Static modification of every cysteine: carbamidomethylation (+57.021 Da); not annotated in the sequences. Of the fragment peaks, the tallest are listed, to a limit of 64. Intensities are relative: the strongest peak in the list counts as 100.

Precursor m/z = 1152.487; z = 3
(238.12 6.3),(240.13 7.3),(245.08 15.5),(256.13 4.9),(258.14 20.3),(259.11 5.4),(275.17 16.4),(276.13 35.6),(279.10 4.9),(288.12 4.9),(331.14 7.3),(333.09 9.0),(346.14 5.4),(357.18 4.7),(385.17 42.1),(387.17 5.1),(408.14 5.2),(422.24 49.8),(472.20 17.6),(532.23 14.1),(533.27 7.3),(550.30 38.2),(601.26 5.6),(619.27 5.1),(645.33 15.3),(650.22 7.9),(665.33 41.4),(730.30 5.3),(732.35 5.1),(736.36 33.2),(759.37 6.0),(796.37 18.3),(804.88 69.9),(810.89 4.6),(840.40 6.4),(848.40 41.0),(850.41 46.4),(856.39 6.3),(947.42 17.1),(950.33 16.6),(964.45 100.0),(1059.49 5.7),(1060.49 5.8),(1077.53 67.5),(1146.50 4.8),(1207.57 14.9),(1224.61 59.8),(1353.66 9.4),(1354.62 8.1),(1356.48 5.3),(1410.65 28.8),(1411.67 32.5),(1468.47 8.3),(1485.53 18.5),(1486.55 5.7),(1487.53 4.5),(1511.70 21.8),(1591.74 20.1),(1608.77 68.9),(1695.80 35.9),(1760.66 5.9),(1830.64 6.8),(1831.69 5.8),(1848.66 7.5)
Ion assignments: 238.12 -> internal-PTG-H2O, 245.08 -> internal-DE, 256.13 -> internal-PTG, 258.14 -> y2-NH3, 275.17 -> y2, 276.13 -> internal-FQ, 279.10 -> internal-YD, 288.12 -> internal-TGE, 331.14 -> b3, 333.09 -> internal-CGD, 385.17 -> internal-PTGE, 408.14 -> internal-YDE, 422.24 -> y3, 533.27 -> y4-NH3, 550.30 -> y4, 645.33 -> internal-PTGEFL, 650.22 -> b6, 665.33 -> y5, 736.36 -> y6, 796.37 -> y14-NH3 2+, 804.88 -> y14 2+, 848.40 -> y15 2+, 850.41 -> y7, 947.42 -> y8-NH3, 950.33 -> b9, 964.45 -> y8, 1077.53 -> y9, 1207.57 -> y10-NH3, 1224.61 -> y10, 1353.66 -> y11, 1356.48 -> b12, 1410.65 -> y12, 1485.53 -> b13, 1511.70 -> y13, 1591.74 -> y14-NH3, 1608.77 -> y14, 1695.80 -> y15, 1760.66 -> b15, 1830.64 -> b16-NH3
Candidate sequences:
- GLCGDM(+15.99)NGEQYDEFQSPTGEFLNNADQFQK, 99%
Mods: oxidation on M6; Calculated mass: 3454.4354 Da; Matched intensity: 84%; Bonds covered: 19 of 29; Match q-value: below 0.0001; Species: Nematostella vectensis; Precursor neutral mass: 3454.439 Da

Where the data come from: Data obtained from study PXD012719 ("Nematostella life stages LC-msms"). The sample derives from Nematostella vectensis. Digest: trypsin. Mass spectrometer: Q Exactive. Fragmentation method: HCD.